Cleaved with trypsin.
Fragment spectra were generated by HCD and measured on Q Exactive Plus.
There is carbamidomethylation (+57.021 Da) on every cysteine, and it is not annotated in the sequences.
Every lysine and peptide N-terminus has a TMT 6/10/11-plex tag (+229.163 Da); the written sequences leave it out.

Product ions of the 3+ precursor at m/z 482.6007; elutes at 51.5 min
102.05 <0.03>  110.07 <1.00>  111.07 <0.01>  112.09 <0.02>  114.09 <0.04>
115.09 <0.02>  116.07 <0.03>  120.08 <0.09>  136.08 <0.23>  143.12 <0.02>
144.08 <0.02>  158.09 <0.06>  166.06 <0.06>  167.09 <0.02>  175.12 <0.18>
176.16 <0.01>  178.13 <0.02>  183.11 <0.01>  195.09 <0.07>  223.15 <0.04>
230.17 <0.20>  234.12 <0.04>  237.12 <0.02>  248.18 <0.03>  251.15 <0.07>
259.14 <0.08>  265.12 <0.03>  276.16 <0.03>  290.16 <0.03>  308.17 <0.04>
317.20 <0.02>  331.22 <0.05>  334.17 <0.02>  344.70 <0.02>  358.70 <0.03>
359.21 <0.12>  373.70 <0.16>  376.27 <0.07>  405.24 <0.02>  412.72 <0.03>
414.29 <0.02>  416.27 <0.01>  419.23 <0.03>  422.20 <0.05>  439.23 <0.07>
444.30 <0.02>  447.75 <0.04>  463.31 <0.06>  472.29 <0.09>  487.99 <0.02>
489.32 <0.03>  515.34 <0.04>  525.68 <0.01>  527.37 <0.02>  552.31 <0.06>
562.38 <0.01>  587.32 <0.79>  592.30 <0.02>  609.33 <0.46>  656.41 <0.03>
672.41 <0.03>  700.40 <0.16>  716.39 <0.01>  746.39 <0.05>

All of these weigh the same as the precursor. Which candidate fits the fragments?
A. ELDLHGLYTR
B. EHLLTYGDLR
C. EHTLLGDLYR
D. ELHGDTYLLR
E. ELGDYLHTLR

Result: A, ELDLHGLYTR. How many b and y ions does each candidate match? 13 for A, 3 for B, 2 for C, 4 for D and 3 for E.

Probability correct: 99%
Peaks accounted for:
| m/z | ion |
|---|---|
| 110.07 | immonium H |
| 587.32 | b3 |
| 609.33 | y5 |
| 136.08 | immonium Y |
| 230.17 | intact tag |
| 175.12 | y1 |
| 700.40 | b4 |
| 373.70 | y6++ |
| 359.21 | b1 |
| 472.29 | b2 |
| 259.14 | y2-NH3 |
| 195.09 | internal-HG |
| 251.15 | internal-LH |
| 439.23 | y3 |
| 158.09 | y1-NH3 |
| 552.31 | y4 |
| 422.20 | y3-NH3 |
| 746.39 | y6 |
| 331.22 | a1 |
| 447.75 | b6++ |
| 223.15 | internal-LH-CO |
| 308.17 | internal-LHG |
| 419.23 | b5++ |
| 265.12 | internal-YT |
| 102.05 | immonium E |
| 672.41 | a4 |
| 276.16 | y2 |
| 237.12 | internal-YT-CO |
| 112.09 | immonium R-NH3 |
| 444.30 | a2 |
| 167.09 | internal-HG-CO |
| 334.17 | internal-GLY |
| 592.30 | y5-NH3 |